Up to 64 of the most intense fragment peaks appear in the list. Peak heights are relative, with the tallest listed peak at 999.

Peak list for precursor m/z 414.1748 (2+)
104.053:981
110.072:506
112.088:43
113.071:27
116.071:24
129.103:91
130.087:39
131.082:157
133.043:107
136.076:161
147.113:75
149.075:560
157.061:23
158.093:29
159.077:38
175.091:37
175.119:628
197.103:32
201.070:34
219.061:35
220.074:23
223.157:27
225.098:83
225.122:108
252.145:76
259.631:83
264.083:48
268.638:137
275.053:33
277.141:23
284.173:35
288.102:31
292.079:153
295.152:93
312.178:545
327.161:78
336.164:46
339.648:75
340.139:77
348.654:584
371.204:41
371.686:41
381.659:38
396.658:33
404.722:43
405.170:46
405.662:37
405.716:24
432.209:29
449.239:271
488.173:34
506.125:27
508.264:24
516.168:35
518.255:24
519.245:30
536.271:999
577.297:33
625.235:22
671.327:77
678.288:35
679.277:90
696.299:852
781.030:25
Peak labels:
- 175.119: y1+
- 312.178: y2+
- 449.239: y3+
- 536.271: y4+
- 268.638: y4++
- 696.299: y5+
- 348.654: y5++
- 292.079: b2+
- 516.168: b4+
- 158.093: y1-NH3+
- 295.152: y2-NH3+
- 432.209: y3-NH3+
- 518.255: y4-H2O+
- 519.245: y4-NH3+
- 259.631: y4-H2O++
- 678.288: y5-H2O+
- 679.277: y5-NH3+
- 339.648: y5-H2O++
- 340.139: y5-NH3++
- 264.083: a2+
- 488.173: a4+
- 405.170: parent-H2O++
- 405.662: parent-NH3++
- 197.103: int. SH-CO
- 225.098: int. SH
- 104.053: immonium M
- 110.072: immonium H
- 112.088: immonium R-NH3
- 133.043: immonium C(cam)
Hits: {"MC[Carbamidomethyl]SHHR": "very strong, 99%"}
Calculated monoisotopic mass: 826.3327 Da | Mass error: +2.9 ppm | Explained intensity: 75% | Bonds covered: 5 of 5 | Organism: Homo sapiens | Neutral mass: 826.335 Da | Residues the ladder does not order: none

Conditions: The sample is from Homo sapiens. Recorded for this sample: material: cell line; strain: IGROV1CP. Enzyme: trypsin. The peptide ions were fragmented by HCD.